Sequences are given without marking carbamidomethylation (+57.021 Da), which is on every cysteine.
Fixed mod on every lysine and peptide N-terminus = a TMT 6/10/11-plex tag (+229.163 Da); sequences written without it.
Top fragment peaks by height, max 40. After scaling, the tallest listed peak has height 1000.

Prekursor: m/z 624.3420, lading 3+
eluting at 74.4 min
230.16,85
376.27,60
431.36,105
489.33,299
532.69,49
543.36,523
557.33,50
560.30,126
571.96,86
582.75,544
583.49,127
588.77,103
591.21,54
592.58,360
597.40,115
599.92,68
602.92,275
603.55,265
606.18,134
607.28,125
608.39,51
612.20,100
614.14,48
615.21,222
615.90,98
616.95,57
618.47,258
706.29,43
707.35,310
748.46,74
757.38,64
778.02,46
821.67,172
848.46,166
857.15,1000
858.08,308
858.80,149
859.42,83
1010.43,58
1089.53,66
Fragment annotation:
| m/z | ion |
|---|---|
| 376.27 | y1 +K |
| 431.36 | y3++ +QK |
| 582.75 | y6++ +SSE |
| 706.29 | y8++ +MD |
| 592.58 | b4 |
| 707.35 | b5 +D |
| 1010.43 | b8 +SSE |
| 748.46 | b10++ +QK |
| 618.47 | parent-H2O+++ |
Top candidate: GSSMDSSEQKK - fairly confident
Modifications: only the fixed ones
Precursor mass error: -1.8 ppm
Matched intensity: 26%
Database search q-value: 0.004
Protein: Rho GTPase-activating protein 12 (Arhgap12, A0A8I6AN18)
Precursor neutral mass: 1870.004 Da
Order not fixed by the main ion series: G1-S3, S6-E8, Q9-K10

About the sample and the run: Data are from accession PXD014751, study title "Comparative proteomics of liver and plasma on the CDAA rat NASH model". The biological source of the sample is Rattus norvegicus. Sample conditions: strain: Han Wistar (RjHan:WI); time: 12 weeks on diet; diet: CDAA and CSAA animals mixed in one TMT plex. Protease used: trypsin. Acquisition details: instrument Orbitrap Fusion Lumos, fragmentation CID. Fragment m/z values are accurate only to about 0.5.